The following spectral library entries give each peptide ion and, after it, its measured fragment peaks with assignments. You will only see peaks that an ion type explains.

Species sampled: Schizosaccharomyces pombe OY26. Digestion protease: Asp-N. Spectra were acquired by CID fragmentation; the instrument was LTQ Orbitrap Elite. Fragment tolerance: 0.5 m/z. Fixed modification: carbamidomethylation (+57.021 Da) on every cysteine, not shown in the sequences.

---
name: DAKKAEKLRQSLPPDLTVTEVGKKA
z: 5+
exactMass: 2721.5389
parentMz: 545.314
mz: [732.41,685.33,678.13,651.64,643.43,631.70,629.61,597.93,560.16,502.35,489.43,457.18,452.51,403.28]
i: [28,100,77,34,19,64,94,36,33,23,53,41,89,14]
assignment: ["y7","b12^2","y13^2","y18^3","b6","b17^3 or y6","y12^2","b16^3","b15^3","y5","b13^3","b12^3","y13^3","y4"]
Assignment confidence: 99%

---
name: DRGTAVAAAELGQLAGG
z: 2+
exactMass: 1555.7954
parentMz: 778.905
mz: [1240.58,1112.61,1056.51,1055.48,957.49,943.51,942.44,886.46,815.41,814.33,813.37,744.41,743.53,742.42,677.56,671.33,615.39,601.42,600.32,583.31,502.26,501.29]
i: [19,17,24,41,19,24,49,19,15,14,44,26,11,67,100,36,25,11,51,15,9,11]
assignment: ["b13","b12","y12","b11","y11","b10+i","b10","y10","y9","b9+i","b9","y8","b8+i","b8","b14^2","b7","y7","b6+i","b6","b6-NH3","y6","b5"]
Assignment confidence: 99%